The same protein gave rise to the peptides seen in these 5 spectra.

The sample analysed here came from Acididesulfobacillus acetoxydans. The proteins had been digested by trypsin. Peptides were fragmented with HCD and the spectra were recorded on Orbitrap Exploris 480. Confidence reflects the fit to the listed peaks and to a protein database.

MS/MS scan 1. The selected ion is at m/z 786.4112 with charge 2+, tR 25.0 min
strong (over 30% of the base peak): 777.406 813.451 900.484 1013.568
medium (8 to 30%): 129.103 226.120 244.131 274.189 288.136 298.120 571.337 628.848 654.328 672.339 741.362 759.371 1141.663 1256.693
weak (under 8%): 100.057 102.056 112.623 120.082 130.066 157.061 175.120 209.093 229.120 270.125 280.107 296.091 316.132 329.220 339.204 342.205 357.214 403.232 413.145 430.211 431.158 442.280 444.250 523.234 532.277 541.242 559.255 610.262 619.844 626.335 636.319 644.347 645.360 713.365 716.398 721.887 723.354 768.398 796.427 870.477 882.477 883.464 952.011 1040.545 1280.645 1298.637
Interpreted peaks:
  175.120 y1 +R
  274.189 y2 +V
  403.232 y3 +E
  532.277 y4 +E
  645.360 y5 +I
  716.398 y6 +A
  813.451 y7 +P
  900.484 y8 +S
  1013.568 y9 +L
  1141.663 y10 +K
  571.337 y10++
  1256.693 y11 +D
  628.848 y11++
  721.887 y12++ +W
  316.132 b2 +EW
  431.158 b3 +D
  559.255 b4 +K
  672.339 b5 +L
  759.371 b6 +S
  1040.545 b9 +PAI
  1298.637 b11 +EE
  796.427 y7-NH3
  882.477 y8-H2O
  883.464 y8-NH3
  619.844 y11-H2O++
  298.120 b2-H2O
  413.145 b3-H2O
  541.242 b4-H2O
  654.328 b5-H2O
  741.362 b6-H2O
  102.056 a1
  288.136 a2
  644.347 a5
  777.406 prec-H2O++
  229.120 internal-EV
  244.131 internal-DK
  329.220 internal-KLS
  357.214 internal-DKL
  430.211 internal-WDK
  444.250 internal-DKLS
Peptide: EWDKLSPAIEEVR
Conf.: confident, 99%

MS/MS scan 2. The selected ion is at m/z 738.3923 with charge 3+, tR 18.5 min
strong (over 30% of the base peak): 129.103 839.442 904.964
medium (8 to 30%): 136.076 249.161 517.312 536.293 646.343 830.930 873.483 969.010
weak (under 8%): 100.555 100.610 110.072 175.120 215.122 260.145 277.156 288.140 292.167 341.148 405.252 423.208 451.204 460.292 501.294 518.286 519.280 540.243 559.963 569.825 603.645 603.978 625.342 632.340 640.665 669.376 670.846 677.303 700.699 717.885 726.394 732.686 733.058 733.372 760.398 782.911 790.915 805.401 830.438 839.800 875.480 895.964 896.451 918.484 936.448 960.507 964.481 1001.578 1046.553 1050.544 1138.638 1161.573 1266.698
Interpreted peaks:
  175.120 y1 +R
  517.312 y4 +TLQ
  632.340 y5 +D
  760.398 y6 +Q
  873.483 y7 +L
  1001.578 y8 +K
  501.294 y8++
  1138.638 y9 +H
  569.825 y9++
  1266.698 y10 +Q
  669.376 y11++ +A
  726.394 y12++ +N
  790.915 y13++ +E
  839.442 y14++ +P
  904.964 y15++ +M
  603.645 y15+++
  969.010 y16++ +K
  646.343 y16+++
  1050.544 y17++ +Y
  700.699 y17+++
  277.156 b2 +LY
  405.252 b3 +K
  536.293 b4 +M
  670.846 b11++
  625.342 y10-NH3++
  717.885 y12-NH3++
  830.438 y14-H2O++
  830.930 y14-NH3++
  895.964 y15-H2O++
  896.451 y15-NH3++
  518.286 b4-H2O
  782.911 b13-NH3++
  249.161 a2
  260.145 internal-KM
  292.167 internal-YK
  341.148 internal-PEN
  423.208 internal-YKM
  451.204 internal-NAQH
  540.243 internal-PENAQ
  677.303 internal-PENAQH
  110.072 H immonium
  136.076 Y immonium
  603.978 y15+++ iso1
Peptide: LYKMPENAQHKLQDTLQR
Conf.: confident, 99%

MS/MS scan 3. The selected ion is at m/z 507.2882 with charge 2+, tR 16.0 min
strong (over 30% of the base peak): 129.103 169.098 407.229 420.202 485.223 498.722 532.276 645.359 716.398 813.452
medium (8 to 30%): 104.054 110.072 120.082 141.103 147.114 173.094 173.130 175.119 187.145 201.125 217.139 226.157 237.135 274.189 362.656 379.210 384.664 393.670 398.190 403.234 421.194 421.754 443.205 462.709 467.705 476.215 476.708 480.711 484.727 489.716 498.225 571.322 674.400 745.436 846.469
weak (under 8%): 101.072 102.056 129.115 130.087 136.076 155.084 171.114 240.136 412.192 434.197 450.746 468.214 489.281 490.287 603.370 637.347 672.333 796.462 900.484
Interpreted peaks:
  175.119 y1 +R
  274.189 y2 +V
  403.234 y3 +E
  532.276 y4 +E
  645.359 y5 +I
  716.398 y6 +A
  813.452 y7 +P
  407.229 y7++
  900.484 y8 +S
  450.746 y8++
  201.125 b2 +LS
  173.130 a2
  102.056 E immonium
  129.115 R immonium
Peptide: LSPAIEEVR
Conf.: confident, 99%

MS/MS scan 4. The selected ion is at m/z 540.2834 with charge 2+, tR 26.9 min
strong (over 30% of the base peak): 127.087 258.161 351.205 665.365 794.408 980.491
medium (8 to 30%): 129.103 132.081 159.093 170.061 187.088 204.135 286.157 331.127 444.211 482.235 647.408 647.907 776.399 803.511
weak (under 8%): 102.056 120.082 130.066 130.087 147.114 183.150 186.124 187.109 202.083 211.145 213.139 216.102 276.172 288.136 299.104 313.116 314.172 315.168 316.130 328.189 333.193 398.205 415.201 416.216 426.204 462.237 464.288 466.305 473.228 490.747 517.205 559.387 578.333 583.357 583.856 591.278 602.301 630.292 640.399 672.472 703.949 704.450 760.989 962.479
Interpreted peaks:
  147.114 y1 +K
  204.135 y2 +G
  351.205 y3 +F
  464.288 y4 +I
  578.333 y5 +N
  665.365 y6 +S
  794.408 y7 +E
  980.491 y8 +W
  490.747 y8++
  286.157 b2 +VW
  415.201 b3 +E
  129.103 y1-H2O
  130.087 y1-NH3
  186.124 y2-H2O
  187.109 y2-NH3
  333.193 y3-H2O
  776.399 y7-H2O
  962.479 y8-H2O
  482.235 y8-NH3++
  258.161 a2
  202.083 internal-SN
  288.136 internal-WE-CO
  313.116 internal-ESN-H2O
  315.168 internal-SNI
  316.130 internal-WE
  331.127 internal-ESN
  444.211 internal-ESNI
  462.237 internal-SNIF
  517.205 internal-WESN
  102.056 E immonium
  120.082 F immonium
  159.093 W immonium
Peptide: VWESNIFGK
Conf.: confident, 99%

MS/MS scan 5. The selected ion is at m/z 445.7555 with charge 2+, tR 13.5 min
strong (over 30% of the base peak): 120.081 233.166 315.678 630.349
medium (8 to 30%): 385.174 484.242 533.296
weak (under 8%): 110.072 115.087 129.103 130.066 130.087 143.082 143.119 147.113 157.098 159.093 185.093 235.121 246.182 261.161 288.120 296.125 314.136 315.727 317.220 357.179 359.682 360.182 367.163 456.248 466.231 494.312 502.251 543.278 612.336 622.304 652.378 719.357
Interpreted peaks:
  147.113 y1 +K
  246.182 y2 +V
  317.220 y3 +A
  533.296 y5 +SE
  630.349 y6 +P
  315.678 y6++
  261.161 b2 +FI
  129.103 y1-H2O
  130.087 y1-NH3
  612.336 y6-H2O
  233.166 a2
  157.098 internal-PS-CO
  185.093 internal-PS
  288.120 internal-SEA
  296.125 internal-PSE-H2O
  314.136 internal-PSE
  385.174 internal-PSEA
  484.242 internal-PSEAV
  120.081 F immonium
Peptide: FIPSEAVK
Conf.: confident, 99%

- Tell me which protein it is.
  Stage IV sporulation protein A (DEACI_2607, A0A8S0Y3G1).

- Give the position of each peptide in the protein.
  FIPSEAVK (75-82), EWDKLSPAIEEVR (351-363), LSPAIEEVR (355-363), VWESNIFGK (441-449), LYKMPENAQHKLQDTLQR (463-480).

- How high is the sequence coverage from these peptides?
  10% (48 of 494 residues).